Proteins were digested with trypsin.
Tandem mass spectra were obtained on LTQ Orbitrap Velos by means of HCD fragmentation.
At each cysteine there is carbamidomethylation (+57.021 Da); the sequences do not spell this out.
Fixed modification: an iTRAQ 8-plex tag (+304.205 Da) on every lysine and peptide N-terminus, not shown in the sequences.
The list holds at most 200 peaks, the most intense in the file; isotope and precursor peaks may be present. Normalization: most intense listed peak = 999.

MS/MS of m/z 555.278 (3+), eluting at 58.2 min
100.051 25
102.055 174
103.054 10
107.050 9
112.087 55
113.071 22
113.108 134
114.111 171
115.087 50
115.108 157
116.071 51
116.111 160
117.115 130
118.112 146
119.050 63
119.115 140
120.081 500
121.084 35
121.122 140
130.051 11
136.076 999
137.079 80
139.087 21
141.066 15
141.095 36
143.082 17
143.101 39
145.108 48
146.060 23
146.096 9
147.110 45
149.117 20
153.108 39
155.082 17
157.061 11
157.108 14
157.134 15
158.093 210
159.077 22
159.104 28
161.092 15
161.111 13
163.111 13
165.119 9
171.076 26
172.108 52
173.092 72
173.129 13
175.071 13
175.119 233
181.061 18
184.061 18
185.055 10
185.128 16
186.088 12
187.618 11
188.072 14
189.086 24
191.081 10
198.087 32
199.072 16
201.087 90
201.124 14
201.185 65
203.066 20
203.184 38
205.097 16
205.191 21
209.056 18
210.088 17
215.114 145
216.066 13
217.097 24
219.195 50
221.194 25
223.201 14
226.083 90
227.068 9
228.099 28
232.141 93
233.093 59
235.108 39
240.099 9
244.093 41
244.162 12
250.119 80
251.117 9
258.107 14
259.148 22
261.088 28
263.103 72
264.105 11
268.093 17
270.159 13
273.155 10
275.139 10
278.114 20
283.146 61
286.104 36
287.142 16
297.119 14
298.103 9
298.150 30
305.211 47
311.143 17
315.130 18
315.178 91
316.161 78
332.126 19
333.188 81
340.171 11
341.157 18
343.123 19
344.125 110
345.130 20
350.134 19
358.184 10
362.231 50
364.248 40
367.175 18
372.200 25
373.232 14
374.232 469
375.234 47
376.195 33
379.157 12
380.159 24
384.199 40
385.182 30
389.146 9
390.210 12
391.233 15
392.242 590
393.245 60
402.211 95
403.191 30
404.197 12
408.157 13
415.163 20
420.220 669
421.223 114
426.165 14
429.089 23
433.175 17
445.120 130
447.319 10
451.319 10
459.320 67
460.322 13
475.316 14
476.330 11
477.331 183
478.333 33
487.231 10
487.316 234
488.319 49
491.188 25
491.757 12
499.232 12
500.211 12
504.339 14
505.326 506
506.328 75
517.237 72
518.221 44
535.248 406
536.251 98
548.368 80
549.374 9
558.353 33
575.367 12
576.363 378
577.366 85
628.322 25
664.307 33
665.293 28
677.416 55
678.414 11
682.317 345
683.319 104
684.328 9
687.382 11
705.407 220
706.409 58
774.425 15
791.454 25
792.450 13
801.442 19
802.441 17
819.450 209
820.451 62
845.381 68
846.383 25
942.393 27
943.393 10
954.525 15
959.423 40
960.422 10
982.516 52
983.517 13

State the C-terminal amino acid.
Residue: arginine (R).

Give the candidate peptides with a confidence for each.
- SLAENYFDSTGR | 0.99

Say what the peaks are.
| m/z | ion |
|---|---|
| 175.119 | y1 |
| 232.141 | y2 |
| 333.188 | y3 |
| 420.220 | y4 |
| 535.248 | y5 |
| 682.317 | y6 |
| 845.381 | y7 |
| 959.423 | y8 |
| 392.242 | b1 |
| 505.326 | b2 |
| 576.363 | b3 |
| 705.407 | b4 |
| 819.450 | b5 |
| 982.516 | b6 |
| 157.108 | y1-H2O |
| 158.093 | y1-NH3 |
| 215.114 | y2-NH3 |
| 315.178 | y3-H2O |
| 316.161 | y3-NH3 |
| 402.211 | y4-H2O |
| 403.191 | y4-NH3 |
| 517.237 | y5-H2O |
| 518.221 | y5-NH3 |
| 664.307 | y6-H2O |
| 665.293 | y6-NH3 |
| 942.393 | y8-NH3 |
| 487.316 | b2-H2O |
| 558.353 | b3-H2O |
| 801.442 | b5-H2O |
| 364.248 | a1 |
| 477.331 | a2 |
| 548.368 | a3 |
| 677.416 | a4 |
| 791.454 | a5 |
| 954.525 | a6 |
| 141.066 | TG-H2O internal |
| 157.134 | LA-CO internal |
| 159.077 | TG internal |
| 161.092 | ST-CO internal |
| 171.076 | ST-H2O internal |
| 173.092 | AE-CO internal |
| 175.071 | DS-CO internal |
| 185.055 | DS-H2O internal |
| 185.128 | LA internal |
| 189.086 | ST internal |
| 201.087 | AE internal |
| 203.066 | DS internal |
| 226.083 | EN-H2O internal |
| 235.108 | FD-CO internal |
| 244.093 | EN internal |
| 250.119 | NY-CO internal |
| 263.103 | FD internal |
| 278.114 | NY internal |
| 283.146 | YF-CO internal |
| 297.119 | AEN-H2O internal |
| 311.143 | YF internal |
| 315.130 | AEN internal |
| 332.126 | FDS-H2O internal |
| 350.134 | FDS internal |
| 426.165 | YFD internal |
| 102.055 | immonium E |
| 112.087 | immonium R-NH3 |
| 136.076 | immonium Y |
| 305.211 | tag ion |
| 113.108 | reporter ion |
| 114.111 | reporter ion |
| 115.108 | reporter ion |
| 116.111 | reporter ion |
| 117.115 | reporter ion |
| 118.112 | reporter ion |
| 119.115 | reporter ion |
| 121.122 | reporter ion |
| 137.079 | immonium Y isotope |
| 264.105 | FD internal isotope |
| 393.245 | b1 isotope |
| 404.197 | y4-NH3 isotope |
| 421.223 | y4 isotope |
| 478.333 | a2 isotope |
| 488.319 | b2-H2O isotope |
| 506.328 | b2 isotope |
| 536.251 | y5 isotope |
| 549.374 | a3 isotope |
| 577.366 | b3 isotope |
| 678.414 | a4 isotope |
| 683.319 | y6 isotope |
| 684.328 | y6 2nd isotope |
| 706.409 | b4 isotope |
| 792.450 | a5 isotope |
| 802.441 | b5-H2O isotope |
| 820.451 | b5 isotope |
| 846.383 | y7 isotope |
| 943.393 | y8-NH3 isotope |
| 960.422 | y8 isotope |
| 983.517 | b6 isotope |

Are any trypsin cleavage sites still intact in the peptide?
No, none.